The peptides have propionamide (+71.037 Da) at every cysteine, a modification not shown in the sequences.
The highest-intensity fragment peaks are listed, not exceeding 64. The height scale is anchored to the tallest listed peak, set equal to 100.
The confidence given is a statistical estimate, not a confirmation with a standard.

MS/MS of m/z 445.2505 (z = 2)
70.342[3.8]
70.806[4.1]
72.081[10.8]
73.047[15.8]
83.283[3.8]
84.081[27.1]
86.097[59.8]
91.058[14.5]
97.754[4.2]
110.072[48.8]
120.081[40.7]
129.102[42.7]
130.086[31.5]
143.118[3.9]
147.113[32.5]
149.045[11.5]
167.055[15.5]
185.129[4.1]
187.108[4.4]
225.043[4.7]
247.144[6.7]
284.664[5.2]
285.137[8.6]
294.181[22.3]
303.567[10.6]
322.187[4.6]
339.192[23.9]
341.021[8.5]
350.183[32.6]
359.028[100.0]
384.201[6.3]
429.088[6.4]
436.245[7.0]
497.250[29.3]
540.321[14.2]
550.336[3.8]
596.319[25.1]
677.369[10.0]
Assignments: {"147.113": "y1 +K", "294.181": "y2 +F", "540.321": "y4 +FV", "339.192": "y5^2+ +H", "350.183": "b3 +[Formyl]-ALH", "497.250": "b4 +F", "596.319": "b5 +V", "129.102": "y1-H2O", "130.086": "y1-NH3", "185.129": "a2", "322.187": "a3", "436.245": "precursor-H2O^2+", "247.144": "int(FV)", "285.137": "int(HF)", "384.201": "int(HFV)", "72.081": "imm V", "84.081": "imm K-NH3", "86.097": "imm L/I", "110.072": "imm H", "120.081": "imm F"}
Best match: [Formyl]-ALHFVFK [fairly high, 85%]; alternatively none of these [very low, 15%]
Formula: C45H64N10O9; Monoisotopic mass: 888.4858 Da; Error: +0.8 ppm; Explained intensity: 68%; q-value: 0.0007; Protein match: Glyoxalase domain-containing protein 4 (GLOD4, A0AAF6DM94); Position in protein: 6-12; Organism: Bos taurus; Residues whose order the peaks leave open: A1-L2

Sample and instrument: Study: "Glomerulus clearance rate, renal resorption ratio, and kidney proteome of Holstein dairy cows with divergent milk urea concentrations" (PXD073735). The sample originates from Bos taurus. Sample conditions: strain: German Holstein; material: kidney cortex and medulla; medium: total mixed ration, 15% crude protein. Proteolytic enzyme: trypsin. The measurements were made on Q Exactive HF.